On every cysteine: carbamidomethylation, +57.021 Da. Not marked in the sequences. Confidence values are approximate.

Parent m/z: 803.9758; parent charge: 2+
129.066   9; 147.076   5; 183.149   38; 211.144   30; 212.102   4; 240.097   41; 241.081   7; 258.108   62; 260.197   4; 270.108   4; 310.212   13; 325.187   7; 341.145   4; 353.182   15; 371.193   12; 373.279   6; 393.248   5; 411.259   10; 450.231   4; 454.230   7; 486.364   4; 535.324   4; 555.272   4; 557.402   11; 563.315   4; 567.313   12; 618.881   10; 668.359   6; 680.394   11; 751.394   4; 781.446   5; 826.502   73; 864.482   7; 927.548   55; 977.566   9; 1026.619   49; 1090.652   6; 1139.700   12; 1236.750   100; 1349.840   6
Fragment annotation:
1236.750 y12
826.502 y8
258.108 b2
927.548 y9
1026.619 y10
240.097 b2-H2O
183.149 int(LP-CO)
211.144 int(LP)
353.182 b3-H2O
310.212 int(PIV)
371.193 b3
567.313 int(PGDAIL)
1139.700 y11
680.394 b6
557.402 y5
618.881 y12^2
411.259 int(PIVT)
454.230 int(PGDAI)
241.081 b2-NH3
1349.840 y13
373.279 y3
781.446 b7
563.315 b5-H2O
341.145 int(PGDA)
450.231 b4-H2O
486.364 y4
260.197 y2
270.108 int(PGD)
What it could be:
  EQLPIVTPGDAILLK, probability 99%
Modified residues: none | Theoretical neutral mass: 1605.9342 Da | Precursor error: +1.8 ppm | Share of listed intensity explained: 90% | Bonds covered: 10 of 14 | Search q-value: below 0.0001 | Protein's organism: Sordaria macrospora | Observed mass: 1605.937 Da | Order not fixed by the main ion series: E1-Q2, P8-D10, L14-K15

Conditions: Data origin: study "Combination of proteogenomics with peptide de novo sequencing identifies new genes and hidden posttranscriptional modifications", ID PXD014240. The sample is from Sordaria macrospora. Experimental condition: strain: R19027 (wild type); genotype: wild type; genome: PRJNA391581; material: mycelium; time: 7 days; medium: BMM liquid medium; method: trypsin digestion, pH 8. The protease here was trypsin.